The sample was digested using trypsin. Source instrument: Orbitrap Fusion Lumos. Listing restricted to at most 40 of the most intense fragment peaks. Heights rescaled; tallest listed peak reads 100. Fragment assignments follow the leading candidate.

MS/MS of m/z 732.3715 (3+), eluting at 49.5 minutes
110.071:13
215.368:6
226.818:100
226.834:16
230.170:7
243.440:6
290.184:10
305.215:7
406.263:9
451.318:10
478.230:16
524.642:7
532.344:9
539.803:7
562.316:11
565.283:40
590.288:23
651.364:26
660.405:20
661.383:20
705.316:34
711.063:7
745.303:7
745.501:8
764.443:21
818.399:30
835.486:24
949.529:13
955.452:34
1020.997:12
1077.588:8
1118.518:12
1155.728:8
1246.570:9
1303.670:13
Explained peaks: 590.288 is y5, 705.316 is y6, 818.399 is y7, 955.452 is y8, 478.230 is y8(2+), 1118.518 is y9, 1246.570 is y10, 406.263 is b1, 651.364 is b4, 764.443 is b5, 835.486 is b6, 949.529 is b7, 1077.588 is b8, 110.071 is imm H, 305.215 is tag ion
Top candidate: (tmtpro)-TASSLANQYHIDSEQAR
Estimated confidence: confident, 99%
Modifications: a TMTpro tag on the N-terminus
Elemental formula: C86[13C]7H148N26[15N]2O33
Calculated monoisotopic mass: 2194.0939 Da
Explained intensity: 46%
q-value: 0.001
Observed mass: 2194.093 Da
Residues the ladder does not order: A2-S4, S13-R17